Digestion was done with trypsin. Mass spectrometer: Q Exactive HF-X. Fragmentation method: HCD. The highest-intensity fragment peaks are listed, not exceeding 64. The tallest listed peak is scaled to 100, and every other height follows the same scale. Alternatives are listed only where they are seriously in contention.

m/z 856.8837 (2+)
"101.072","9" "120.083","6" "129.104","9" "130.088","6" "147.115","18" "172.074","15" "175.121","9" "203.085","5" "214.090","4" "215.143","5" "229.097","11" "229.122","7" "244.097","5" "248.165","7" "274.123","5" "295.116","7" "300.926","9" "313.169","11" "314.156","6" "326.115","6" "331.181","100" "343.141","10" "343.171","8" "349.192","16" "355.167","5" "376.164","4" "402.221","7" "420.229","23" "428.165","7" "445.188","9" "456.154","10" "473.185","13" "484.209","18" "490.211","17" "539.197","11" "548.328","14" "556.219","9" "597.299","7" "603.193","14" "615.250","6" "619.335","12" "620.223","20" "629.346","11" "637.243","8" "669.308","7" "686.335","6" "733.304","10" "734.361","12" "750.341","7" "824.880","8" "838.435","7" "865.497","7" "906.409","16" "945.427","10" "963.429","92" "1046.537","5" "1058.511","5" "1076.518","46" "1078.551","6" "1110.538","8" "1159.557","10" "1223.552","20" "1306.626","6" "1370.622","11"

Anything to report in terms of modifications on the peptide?
Yes. Mods: oxidation on M6 and oxidation on W15.

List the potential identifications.
NGGNFM(ox)IGGDDAQAW(ox)K
ID confidence: 90%

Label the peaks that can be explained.
101.072 [imm Q]; 120.083 [imm F]; 129.104 [y1-H2O]; 130.088 [y1-NH3]; 147.115 [y1]; 172.074 [b2]; 229.097 [b3]; 274.123 [int AW(ox)]; 295.116 [int FM(ox)]; 326.115 [b4-NH3]; 331.181 [y2-H2O]; 343.141 [b4]; 349.192 [y2]; 376.164 [int GGNF]; 402.221 [y3-H2O]; 420.229 [y3]; 473.185 [b5-NH3]; 490.211 [b5]; 620.223 [b6-NH3]; 637.243 [b6]; 686.335 [b7-CH4SO]; 733.304 [b7-NH3]; 734.361 [y6]; 750.341 [b7]; 824.880 [parent-CH4SO^2]; 906.409 [y8]; 945.427 [y9-H2O]; 963.429 [y9]; 1058.511 [y10-H2O]; 1076.518 [y10]; 1159.557 [y11-CH4SO]; 1223.552 [y11]; 1306.626 [y12-CH4SO]; 1370.622 [y12]